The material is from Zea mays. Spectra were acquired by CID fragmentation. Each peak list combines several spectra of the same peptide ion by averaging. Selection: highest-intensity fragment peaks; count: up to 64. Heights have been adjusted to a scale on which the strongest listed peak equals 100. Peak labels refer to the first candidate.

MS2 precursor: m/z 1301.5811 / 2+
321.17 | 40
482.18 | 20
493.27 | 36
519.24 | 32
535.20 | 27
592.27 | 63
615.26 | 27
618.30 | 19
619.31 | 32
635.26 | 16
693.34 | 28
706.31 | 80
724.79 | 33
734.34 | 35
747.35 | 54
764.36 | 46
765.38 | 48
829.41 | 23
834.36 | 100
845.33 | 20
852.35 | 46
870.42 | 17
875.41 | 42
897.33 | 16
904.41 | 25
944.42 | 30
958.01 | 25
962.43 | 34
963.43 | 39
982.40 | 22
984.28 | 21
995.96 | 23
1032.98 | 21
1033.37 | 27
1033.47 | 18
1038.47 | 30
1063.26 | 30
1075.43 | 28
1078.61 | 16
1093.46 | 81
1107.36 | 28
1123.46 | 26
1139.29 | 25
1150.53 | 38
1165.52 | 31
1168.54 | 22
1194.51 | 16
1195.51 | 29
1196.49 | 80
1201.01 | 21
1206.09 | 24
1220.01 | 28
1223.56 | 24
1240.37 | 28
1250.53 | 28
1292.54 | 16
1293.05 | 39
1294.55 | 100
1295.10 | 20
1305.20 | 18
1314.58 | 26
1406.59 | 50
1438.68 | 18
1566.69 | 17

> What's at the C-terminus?
K = lysine.

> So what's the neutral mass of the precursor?
2601.148 Da, the result of (m/z minus 1.00728) times 2.

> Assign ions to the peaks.
mz,ion
592.27,y5
706.31,y6 +N
834.36,y7 +Q
1093.46,y9 +MQ
1292.54,y11 +QA
1406.59,y12 +N
1195.51,y20(2+)
618.30,b5
747.35,b6 +E
875.41,b7 +Q
962.43,b8 +S
1033.47,b9 +A
1075.43,y9-H2O
944.42,b8-H2O
1293.05,precursor-NH3(2+)
519.24,internal-LFEE
535.20,internal-FEEE
963.43,b8 M+1

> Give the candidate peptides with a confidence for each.
VLFEEEQSAYNQAMQQNIC(cam)DGK (near certain, 99%)

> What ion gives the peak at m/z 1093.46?
The peak at m/z 1093.46 is y9: the last 9 residues (MQQNICDGK), charge 1+.

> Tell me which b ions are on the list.
b5, b6, b7, b8 and b9.

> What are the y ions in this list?
y5, y6, y7, y9, y11, y12 and y20.